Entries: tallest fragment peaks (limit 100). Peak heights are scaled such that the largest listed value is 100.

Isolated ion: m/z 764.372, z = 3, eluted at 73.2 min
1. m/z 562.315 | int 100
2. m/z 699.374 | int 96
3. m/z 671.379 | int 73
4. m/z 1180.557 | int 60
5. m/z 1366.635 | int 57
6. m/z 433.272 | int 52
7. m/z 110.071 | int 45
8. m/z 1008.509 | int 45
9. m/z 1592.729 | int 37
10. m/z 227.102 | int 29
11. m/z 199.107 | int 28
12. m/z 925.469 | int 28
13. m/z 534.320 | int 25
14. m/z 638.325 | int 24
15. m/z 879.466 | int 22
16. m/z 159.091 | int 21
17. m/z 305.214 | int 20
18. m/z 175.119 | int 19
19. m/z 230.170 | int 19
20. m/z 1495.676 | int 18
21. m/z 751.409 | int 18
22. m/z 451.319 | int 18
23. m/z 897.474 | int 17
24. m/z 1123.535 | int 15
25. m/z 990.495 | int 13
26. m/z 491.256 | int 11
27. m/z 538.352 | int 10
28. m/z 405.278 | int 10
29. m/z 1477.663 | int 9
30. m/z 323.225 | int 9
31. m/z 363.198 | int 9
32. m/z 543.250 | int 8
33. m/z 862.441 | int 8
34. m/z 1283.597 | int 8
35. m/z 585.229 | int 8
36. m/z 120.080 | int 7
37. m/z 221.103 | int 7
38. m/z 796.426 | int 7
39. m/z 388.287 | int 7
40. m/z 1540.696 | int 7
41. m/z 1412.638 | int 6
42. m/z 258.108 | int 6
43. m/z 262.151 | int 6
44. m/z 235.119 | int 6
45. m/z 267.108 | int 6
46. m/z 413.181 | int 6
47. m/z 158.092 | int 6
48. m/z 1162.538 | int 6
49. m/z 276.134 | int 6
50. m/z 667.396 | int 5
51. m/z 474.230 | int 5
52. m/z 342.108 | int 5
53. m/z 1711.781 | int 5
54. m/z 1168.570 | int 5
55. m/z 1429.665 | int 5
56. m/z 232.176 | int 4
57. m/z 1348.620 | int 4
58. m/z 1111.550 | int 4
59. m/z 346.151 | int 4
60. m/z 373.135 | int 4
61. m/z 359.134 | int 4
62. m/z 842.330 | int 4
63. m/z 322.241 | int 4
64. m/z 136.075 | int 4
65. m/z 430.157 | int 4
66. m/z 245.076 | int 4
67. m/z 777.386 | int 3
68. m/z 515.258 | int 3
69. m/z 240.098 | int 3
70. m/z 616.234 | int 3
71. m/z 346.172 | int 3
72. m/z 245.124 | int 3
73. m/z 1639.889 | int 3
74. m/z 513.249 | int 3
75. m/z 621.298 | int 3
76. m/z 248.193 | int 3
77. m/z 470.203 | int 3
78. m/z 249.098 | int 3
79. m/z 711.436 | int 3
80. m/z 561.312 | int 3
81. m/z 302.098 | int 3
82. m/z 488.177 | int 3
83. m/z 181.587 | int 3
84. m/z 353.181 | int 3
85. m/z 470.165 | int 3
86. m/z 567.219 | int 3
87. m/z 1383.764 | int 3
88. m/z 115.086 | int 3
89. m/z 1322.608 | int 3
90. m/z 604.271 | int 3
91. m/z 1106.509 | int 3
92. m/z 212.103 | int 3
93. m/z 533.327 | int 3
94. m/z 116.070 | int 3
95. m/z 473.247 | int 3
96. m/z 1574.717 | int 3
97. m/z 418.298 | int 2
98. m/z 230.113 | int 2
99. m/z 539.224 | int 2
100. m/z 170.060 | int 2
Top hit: (+304.21)-QEHPEWGDEQLFQTSR
Conf.: 99%
Mods: a TMTpro tag on the N-terminus | Molecular formula: C94[13C]7H148N26[15N]2O33 | Explained intensity: 86% | Bond coverage: 15 of 15 | Residues whose order the peaks leave open: none
Ions assigned: 110.07 is imm. H | 120.08 is imm. F | 158.09 is y1-NH3 | 159.09 is imm. W | 175.12 is y1 | 199.11 is internal PE-CO | 212.10 is internal QT-H2O | 227.10 is internal PE | 230.11 is internal QT | 235.12 is internal HP | 240.10 is internal EQ-H2O | 245.08 is internal DE | 245.12 is y2-NH3 | 249.10 is internal EH-H2O | 258.11 is internal EQ | 262.15 is y2 | 267.11 is internal EH | 276.13 is internal FQ | 302.10 is internal GDE | 305.21 is whole tag | 346.17 is y3-NH3 | 359.13 is internal WGD | 363.20 is y3 | 373.14 is internal DEQ | 405.28 is a1 | 413.18 is internal PEW | 430.16 is internal GDEQ | 433.27 is b1 | 470.20 is internal PEWG | 473.25 is y4-H2O | 474.23 is y4-NH3 | 488.18 is internal EWGD | 491.26 is y4 | 534.32 is a2 | 562.32 is b2 | 585.23 is internal PEWGD | 621.30 is y5-NH3 | 638.33 is y5 | 671.38 is a3 | 699.37 is b3 | 751.41 is y6 | 796.43 is b4 | 862.44 is y7-NH3 | 879.47 is y7 | 897.47 is a5 | 925.47 is b5 | 990.50 is y8-H2O | 1008.51 is y8 | 1106.51 is y9-NH3 | 1111.55 is b6 | 1123.54 is y9 | 1162.54 is y10-H2O | 1168.57 is b7 | 1180.56 is y10 | 1283.60 is b8 | 1348.62 is y11-H2O | 1366.64 is y11 | 1412.64 is b9 | 1477.66 is y12-H2O | 1495.68 is y12 | 1540.70 is b10 | 1574.72 is y13-H2O | 1592.73 is y13 | 1711.78 is y14-H2O

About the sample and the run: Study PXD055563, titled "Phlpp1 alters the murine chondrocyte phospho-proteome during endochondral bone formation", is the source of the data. Sample origin: Mus musculus. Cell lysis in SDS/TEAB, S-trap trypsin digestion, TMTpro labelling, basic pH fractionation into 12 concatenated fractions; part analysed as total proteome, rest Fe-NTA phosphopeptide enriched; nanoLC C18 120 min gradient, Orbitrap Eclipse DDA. Experimental condition: material: chondrocytes; extract: total protein (unenriched); fraction: 01. Enzymatic digestion was performed using trypsin.